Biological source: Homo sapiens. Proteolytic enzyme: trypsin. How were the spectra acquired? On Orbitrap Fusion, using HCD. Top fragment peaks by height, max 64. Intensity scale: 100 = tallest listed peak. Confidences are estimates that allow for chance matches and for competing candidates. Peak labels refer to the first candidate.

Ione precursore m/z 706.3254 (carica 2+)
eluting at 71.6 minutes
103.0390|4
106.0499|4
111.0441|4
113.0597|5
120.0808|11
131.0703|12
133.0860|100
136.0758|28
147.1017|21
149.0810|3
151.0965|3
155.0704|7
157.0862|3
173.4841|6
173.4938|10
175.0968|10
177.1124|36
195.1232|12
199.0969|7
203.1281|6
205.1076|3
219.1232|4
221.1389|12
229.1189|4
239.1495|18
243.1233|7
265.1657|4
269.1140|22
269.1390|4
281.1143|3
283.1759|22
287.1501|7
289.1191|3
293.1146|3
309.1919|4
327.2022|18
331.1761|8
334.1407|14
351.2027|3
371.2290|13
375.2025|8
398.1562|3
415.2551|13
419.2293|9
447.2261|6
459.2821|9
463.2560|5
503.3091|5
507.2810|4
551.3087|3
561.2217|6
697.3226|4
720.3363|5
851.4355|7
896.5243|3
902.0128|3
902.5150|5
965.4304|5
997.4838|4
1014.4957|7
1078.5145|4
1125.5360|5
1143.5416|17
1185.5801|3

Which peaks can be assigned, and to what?
imm. Y 136.0758
y2 269.1140
b10 1143.5416
b3 334.1407
imm. F 120.0808
a4 419.2293
b9 1014.4957
b8 851.4355
b4 447.2261
y4 561.2217
y8 965.4304
b7-H2O 720.3363
b10-H2O 1125.5360
y9 1078.5145
y1 106.0499
p-H2O++ 697.3226
y3 398.1562

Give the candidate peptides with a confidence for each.
DAFLGSFLYEYS
Conf.: 0.99

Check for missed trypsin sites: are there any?
None present.